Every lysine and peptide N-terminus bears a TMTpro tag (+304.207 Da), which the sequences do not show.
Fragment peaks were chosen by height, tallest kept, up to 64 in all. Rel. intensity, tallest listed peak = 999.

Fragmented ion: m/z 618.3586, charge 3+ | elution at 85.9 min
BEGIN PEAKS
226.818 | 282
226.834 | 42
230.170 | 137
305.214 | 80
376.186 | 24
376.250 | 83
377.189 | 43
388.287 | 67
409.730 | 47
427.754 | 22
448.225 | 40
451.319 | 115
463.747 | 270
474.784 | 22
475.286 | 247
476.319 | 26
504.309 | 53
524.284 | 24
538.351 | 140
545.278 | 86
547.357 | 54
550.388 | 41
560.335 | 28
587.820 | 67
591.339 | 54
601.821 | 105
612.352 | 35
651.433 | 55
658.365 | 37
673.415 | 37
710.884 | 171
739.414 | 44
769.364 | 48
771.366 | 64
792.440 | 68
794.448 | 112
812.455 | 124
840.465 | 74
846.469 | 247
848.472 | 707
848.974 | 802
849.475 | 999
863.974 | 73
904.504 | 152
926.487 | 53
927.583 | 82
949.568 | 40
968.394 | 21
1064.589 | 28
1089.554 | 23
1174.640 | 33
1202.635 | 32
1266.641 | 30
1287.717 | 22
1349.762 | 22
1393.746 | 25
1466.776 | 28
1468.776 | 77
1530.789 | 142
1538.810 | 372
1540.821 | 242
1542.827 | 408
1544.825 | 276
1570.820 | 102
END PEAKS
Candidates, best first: {"AQSVVDYLISK + a sodium ion in place of a proton (+21.982 Da) (site open)": "40%"}
Observed mass: 1852.054 Da
Fragment matches: 451.319 (y1 +K); 538.351 (y2 +S); 651.433 (y3 +I); 927.583 (y5 +YL); 1064.589 (y6 +D[+21.9819]); 1349.762 (y9 +SVV); 739.414 (y10++ +Q); 376.250 (b1 +A); 504.309 (b2 +Q); 591.339 (b3 +S); 926.487 (b6 +VVD[+21.9819]); 1089.554 (b7 +Y); 1202.635 (b8 +L); 524.284 (y6-NH3++); 476.319 (a2); 1174.640 (a8); 612.352 (precursor-H2O+++); 305.214 (cleaved tag)

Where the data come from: Cleavage enzyme: trypsin. The mass spectrometer was Orbitrap Fusion Lumos.